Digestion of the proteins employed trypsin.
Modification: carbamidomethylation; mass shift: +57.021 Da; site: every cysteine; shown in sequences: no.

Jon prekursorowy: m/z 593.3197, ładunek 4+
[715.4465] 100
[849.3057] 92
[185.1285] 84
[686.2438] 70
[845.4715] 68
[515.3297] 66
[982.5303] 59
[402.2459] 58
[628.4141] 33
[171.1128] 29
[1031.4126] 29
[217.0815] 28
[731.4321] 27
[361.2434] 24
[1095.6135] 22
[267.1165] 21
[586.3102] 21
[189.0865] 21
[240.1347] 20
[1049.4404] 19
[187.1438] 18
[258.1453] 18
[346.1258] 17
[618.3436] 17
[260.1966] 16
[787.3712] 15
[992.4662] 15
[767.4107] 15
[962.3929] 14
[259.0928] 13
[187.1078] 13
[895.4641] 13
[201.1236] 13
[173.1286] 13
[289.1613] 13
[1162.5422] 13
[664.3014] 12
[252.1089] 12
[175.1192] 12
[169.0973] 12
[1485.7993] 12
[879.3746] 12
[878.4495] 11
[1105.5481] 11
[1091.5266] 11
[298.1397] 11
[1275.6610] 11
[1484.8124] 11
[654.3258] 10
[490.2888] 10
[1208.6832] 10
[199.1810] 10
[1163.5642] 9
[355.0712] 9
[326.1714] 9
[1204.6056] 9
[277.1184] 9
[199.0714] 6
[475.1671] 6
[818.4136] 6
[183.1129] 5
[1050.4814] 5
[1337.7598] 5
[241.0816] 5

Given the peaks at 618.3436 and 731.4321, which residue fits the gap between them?
Observed difference: 113.0885. Matching residue: leucine or isoleucine (L/I). Residue mass: 113.0841.

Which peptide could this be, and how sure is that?
IAVSEEEKFEIIHNLQETLK
How sure: 99%

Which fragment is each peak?
260.1966: y2 +LK; 361.2434: y3 +T; 490.2888: y4 +E; 618.3436: y5 +Q; 731.4321: y6 +L; 845.4715: y7 +N; 982.5303: y8 +H; 1095.6135: y9 +I; 1208.6832: y10 +I; 1337.7598: y11 +E; 1484.8124: y12 +F; 185.1285: b2 +IA; 1275.6610: b11; 240.1347: int(AVS-H2O); 258.1453: int(AVS); 346.1258: int(SEE); 475.1671: int(SEEE)

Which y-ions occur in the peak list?
y2, y3, y4, y5, y6, y7, y8, y9, y10, y11 and y12.

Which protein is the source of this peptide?
Phosphomannomutase/phosphoglucomutase (C2842_06615, A0AAC8SBC3, Helicobacter pylori), residues 376 to 395 (not unique: other genes encoding it, 2).

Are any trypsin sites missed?
The peptide has 1, after K8.

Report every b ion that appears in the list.
b2 and b11.